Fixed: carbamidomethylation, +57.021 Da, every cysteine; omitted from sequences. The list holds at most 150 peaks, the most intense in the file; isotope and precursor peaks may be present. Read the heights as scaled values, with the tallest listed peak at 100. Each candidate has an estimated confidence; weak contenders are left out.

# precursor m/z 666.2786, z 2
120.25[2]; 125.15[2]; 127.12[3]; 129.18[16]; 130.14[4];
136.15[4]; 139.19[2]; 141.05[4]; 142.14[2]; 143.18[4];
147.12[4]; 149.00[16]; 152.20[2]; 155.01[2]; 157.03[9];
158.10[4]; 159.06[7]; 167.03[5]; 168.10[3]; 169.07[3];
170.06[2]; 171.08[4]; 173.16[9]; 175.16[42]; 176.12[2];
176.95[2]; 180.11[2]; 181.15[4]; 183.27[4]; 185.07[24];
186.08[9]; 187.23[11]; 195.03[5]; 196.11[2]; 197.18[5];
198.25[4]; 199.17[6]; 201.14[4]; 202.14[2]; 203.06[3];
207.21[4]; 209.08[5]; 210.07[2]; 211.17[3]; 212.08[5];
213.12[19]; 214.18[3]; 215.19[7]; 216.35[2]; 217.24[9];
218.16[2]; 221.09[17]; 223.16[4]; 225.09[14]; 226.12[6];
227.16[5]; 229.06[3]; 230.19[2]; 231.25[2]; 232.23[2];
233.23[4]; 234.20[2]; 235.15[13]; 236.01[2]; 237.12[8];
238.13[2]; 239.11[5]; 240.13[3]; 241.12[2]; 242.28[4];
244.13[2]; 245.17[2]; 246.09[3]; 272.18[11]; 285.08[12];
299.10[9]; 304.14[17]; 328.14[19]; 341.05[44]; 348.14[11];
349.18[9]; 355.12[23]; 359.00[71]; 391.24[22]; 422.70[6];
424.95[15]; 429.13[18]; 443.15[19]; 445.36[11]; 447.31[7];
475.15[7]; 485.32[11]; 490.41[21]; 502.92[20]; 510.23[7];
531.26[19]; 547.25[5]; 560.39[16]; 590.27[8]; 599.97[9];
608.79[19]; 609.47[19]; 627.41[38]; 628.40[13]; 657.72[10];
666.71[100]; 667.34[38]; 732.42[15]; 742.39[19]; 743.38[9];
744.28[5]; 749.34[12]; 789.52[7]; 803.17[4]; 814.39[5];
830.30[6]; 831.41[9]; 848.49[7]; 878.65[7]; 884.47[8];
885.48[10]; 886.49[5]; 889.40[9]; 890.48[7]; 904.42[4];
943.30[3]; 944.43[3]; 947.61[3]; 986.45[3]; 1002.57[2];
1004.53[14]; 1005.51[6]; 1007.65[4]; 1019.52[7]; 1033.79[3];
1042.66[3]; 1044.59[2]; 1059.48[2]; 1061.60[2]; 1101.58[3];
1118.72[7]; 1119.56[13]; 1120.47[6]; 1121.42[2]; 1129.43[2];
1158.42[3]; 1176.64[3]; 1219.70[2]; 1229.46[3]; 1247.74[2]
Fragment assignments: y1 175.16, y3 391.24, y4 490.41, y5 627.41, y6 742.39, y7 889.40, y7(2+) 445.36, y8 1004.53, y8(2+) 502.92, y9 1119.56, y9(2+) 560.39, y10(2+) 608.79, b2 213.12, b3 328.14, b4 443.15, b5 590.27, y2-18 272.18, y8-18 986.45, y9-18 1101.58, b2-18 195.03, a2 185.07, a7 814.39, y5 iso1 628.40, y6 iso1 743.38, y8 iso1 1005.51, y9 iso1 1120.47
Proposed sequence: DPDDFDHVTDR - 0.99
PTMs: none; Chemical formula: C55H78N16O23; Calculated monoisotopic mass: 1330.5426 Da; Precursor error: +0.1 ppm; Matched intensity: 29%; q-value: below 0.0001; Organism: Mycolicibacterium smegmatis; Precursor neutral mass: 1330.543 Da; Order not fixed by the main ion series: T9-D10

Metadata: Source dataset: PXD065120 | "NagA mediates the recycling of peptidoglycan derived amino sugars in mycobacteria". The sample is from Mycolicibacterium smegmatis. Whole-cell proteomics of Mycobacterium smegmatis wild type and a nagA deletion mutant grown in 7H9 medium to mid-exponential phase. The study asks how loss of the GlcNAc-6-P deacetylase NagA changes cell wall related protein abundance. The sample: material: whole cells; medium: Middlebrook 7H9; time: mid-exponential phase (OD600 0.8); genotype: wild type. Protein cleavage by trypsin. Data acquired on Orbitrap Fusion. The fragment scans are low resolution (about ±0.5 m/z).